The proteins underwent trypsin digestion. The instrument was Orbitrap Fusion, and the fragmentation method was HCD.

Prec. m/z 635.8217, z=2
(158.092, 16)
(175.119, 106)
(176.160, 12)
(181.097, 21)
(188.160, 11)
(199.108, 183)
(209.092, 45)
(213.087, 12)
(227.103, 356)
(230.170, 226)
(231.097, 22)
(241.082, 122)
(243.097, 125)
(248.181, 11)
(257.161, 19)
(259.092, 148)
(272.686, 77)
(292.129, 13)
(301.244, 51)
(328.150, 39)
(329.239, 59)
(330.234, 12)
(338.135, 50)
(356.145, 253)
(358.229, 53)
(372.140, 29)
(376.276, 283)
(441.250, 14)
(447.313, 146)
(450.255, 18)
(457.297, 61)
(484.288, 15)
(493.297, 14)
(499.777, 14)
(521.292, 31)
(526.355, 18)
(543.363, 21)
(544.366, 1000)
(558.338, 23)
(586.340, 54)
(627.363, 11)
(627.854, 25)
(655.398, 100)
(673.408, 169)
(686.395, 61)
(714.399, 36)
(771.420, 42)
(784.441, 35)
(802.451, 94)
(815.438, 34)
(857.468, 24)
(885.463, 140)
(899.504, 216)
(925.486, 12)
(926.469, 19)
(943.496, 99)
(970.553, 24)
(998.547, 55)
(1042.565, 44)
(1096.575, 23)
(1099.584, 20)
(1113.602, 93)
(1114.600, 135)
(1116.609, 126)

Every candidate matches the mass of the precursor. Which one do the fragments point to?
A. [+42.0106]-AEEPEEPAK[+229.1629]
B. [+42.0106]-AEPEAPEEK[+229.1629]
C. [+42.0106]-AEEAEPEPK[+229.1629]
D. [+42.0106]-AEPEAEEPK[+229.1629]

Candidate A: [+42.0106]-AEEPEEPAK[+229.1629]. In terms of matched b and y ions, the counts are 9 for A, 3 for B, 5 for C and 3 for D.

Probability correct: 99%
What each peak is: 544.37 (y(3)); 227.10 (int(EP)); 376.28 (y(1)); 356.15 (int(EEP)); 230.17 (intact tag); 899.50 (y(6)); 199.11 (int(EP-CO)); 673.41 (y(4)); 259.09 (int(EE)); 447.31 (y(2)); 243.10 (b(2)); 241.08 (int(EE-H2O)); 655.40 (y(4)-H2O); 802.45 (y(5)); 338.14 (int(EEP-H2O)); 209.09 (int(EP-H2O)); 784.44 (y(5)-H2O); 372.14 (b(3)); 231.10 (int(EE-CO)); 450.26 (y(6)(2+)); 526.36 (y(3)-H2O); 441.25 (y(6)-H2O(2+))
Probably mixed in: [+229.1629]-VQEQGNLVR/2 at m/z 636.36, with 175.12 (y(1)); 457.30 (b(2)); 558.34 (y(5)); 586.34 (b(3)); 686.40 (y(6)); 714.40 (b(4)); 771.42 (b(5)); 815.44 (y(7)); 885.46 (b(6)); 943.50 (y(8)); 998.55 (b(7))